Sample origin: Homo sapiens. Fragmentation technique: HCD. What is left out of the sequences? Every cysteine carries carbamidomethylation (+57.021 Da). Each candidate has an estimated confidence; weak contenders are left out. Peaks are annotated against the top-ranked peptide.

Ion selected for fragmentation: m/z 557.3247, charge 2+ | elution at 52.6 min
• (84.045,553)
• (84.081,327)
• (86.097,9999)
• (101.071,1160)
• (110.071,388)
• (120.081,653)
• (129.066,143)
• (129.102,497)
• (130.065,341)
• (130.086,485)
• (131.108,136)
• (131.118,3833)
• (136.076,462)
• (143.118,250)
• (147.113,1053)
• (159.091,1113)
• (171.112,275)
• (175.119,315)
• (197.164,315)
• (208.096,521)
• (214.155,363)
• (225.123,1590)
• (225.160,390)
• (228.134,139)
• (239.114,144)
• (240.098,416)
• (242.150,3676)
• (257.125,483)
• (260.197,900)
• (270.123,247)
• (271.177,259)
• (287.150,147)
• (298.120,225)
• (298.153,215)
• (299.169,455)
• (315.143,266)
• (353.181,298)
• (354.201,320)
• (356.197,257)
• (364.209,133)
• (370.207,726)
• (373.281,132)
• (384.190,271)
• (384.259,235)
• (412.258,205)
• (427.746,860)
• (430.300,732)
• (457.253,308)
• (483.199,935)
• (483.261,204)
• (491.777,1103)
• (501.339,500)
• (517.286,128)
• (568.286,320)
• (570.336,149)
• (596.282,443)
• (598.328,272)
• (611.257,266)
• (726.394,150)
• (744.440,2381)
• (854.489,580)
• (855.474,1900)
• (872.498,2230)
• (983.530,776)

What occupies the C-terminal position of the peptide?
Lysine, i.e. K.

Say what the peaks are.
| m/z | ion |
|---|---|
| 84.045 | immonium Q-NH3 |
| 84.081 | immonium K-NH3 |
| 86.097 | immonium L/I |
| 101.071 | immonium Q |
| 129.066 | int(GA) |
| 129.102 | y1-H2O |
| 130.086 | y1-NH3 |
| 143.118 | int(GL-CO) |
| 147.113 | y1 |
| 159.091 | immonium W |
| 171.112 | int(GL) |
| 214.155 | a2 |
| 225.123 | b2-NH3 |
| 242.150 | b2 |
| 257.125 | int(QQ) |
| 260.197 | y2 |
| 287.150 | int(QW-CO) |
| 299.169 | int(GAGL) |
| 315.143 | int(QW) |
| 353.181 | b3-NH3 |
| 364.209 | y7-NH3 2+ |
| 370.207 | b3 |
| 373.281 | y3 |
| 430.300 | y4 |
| 501.339 | y5 |
| 596.282 | b5-NH3 |
| 744.440 | y7 |
| 855.474 | y8-NH3 |
| 872.498 | y8 |
| 983.530 | y9-NH3 |

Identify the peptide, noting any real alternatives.
LQQWGAGLLK
Confidence in the match: 99%

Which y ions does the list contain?
y1, y2, y3, y4, y5, y7 and y8.

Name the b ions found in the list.
b2 and b3.

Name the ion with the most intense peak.
The identity of the m/z 86.097 peak is immonium L/I: the immonium ion of leucine or isoleucine.

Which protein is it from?
Immunoglobulin heavy variable 4-34 (IGHV4-34, P06331), residues 30 to 39.